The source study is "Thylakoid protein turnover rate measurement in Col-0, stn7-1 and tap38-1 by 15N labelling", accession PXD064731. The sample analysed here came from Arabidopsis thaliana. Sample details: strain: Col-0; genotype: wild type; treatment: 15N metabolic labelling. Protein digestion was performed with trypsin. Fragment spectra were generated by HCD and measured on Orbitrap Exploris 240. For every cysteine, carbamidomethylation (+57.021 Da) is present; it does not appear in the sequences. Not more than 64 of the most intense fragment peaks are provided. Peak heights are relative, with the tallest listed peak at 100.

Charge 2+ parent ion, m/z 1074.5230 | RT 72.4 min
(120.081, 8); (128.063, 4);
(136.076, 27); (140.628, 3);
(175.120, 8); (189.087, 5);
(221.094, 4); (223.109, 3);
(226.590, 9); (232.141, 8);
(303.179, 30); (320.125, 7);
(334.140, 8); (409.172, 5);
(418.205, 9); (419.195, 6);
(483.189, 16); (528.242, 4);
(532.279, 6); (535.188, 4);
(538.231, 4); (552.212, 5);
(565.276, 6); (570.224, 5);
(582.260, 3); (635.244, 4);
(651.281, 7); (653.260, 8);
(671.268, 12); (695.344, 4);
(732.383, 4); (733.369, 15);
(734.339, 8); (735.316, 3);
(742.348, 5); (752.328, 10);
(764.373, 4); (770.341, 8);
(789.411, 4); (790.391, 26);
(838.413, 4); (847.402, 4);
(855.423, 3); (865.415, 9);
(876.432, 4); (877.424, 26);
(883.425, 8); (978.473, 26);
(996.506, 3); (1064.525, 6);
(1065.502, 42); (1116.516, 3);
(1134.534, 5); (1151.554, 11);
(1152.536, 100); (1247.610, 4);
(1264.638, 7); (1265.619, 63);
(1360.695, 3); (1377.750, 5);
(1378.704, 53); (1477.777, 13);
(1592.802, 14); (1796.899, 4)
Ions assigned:
175.120: y1 +R
232.141: y2 +G
303.179: y3 +A
418.205: y4 +N[+0.9840]
565.276: y5 +F
733.369: y7 +PA
790.391: y8 +G
877.424: y9 +S
978.473: y10 +T
1065.502: y11 +S
1152.536: y12 +S
1265.619: y13 +L
1378.704: y14 +L
1477.777: y15 +V
1592.802: y16 +D
1796.899: y18 +GF
189.087: b2 +TS
409.172: b4 +YG
671.268: b6 +FD
770.341: b7 +V
883.425: b8 +L
996.506: b9 +L
1134.534: y12-H2O
1247.610: y13-H2O
1360.695: y14-H2O
334.140: b3-H2O
538.231: b5-H2O
653.260: b6-H2O
752.328: b7-H2O
865.415: b8-H2O
742.348: a7
221.094: int. YG
320.125: int. GFD
419.195: int. GFDV
483.189: int. YGFD
120.081: F immonium
136.076: Y immonium
Shortlist:
1) TSYGFDVLLSSTSGPAFN[+0.9840]AGR, 99%
PTMs: deamidation on N18
Bond coverage: 18 of 20
Precursor neutral mass: 2147.031 Da